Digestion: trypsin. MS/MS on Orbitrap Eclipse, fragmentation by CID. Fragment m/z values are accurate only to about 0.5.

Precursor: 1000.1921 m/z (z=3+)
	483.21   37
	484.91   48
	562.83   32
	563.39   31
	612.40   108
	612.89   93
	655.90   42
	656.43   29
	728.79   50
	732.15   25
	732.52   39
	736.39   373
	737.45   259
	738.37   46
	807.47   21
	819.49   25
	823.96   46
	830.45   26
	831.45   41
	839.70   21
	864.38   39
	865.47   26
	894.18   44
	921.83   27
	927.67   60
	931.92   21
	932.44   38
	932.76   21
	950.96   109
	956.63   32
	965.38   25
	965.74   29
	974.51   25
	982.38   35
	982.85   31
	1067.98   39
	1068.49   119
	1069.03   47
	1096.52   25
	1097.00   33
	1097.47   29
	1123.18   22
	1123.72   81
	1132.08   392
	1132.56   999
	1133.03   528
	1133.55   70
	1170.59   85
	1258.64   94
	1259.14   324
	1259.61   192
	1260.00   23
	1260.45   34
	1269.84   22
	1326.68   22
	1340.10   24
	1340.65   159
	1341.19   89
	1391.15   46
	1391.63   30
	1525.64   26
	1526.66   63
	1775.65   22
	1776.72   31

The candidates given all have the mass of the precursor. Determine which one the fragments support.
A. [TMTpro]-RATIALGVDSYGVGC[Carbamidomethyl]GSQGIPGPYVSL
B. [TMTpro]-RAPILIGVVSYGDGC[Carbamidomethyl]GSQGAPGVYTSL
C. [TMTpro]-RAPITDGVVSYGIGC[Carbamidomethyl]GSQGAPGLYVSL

B fits best. b and y ions matched in the spectrum: 5 for A, 19 for B and 5 for C.

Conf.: 99%
Peak annotations: {"y4": 483.21, "y7": 736.39, "y8": 807.47, "y9": 864.38, "y16": 1525.64, "y18": 1775.65, "b6²⁺": 484.91, "b8²⁺": 562.83, "b9²⁺": 612.89, "b10²⁺": 655.90, "b15²⁺": 931.92, "b18²⁺": 1068.49, "b20²⁺": 1132.56, "b23²⁺": 1259.14, "b24²⁺": 1340.65, "y10-H2O": 974.51, "y9 isotope": 865.47}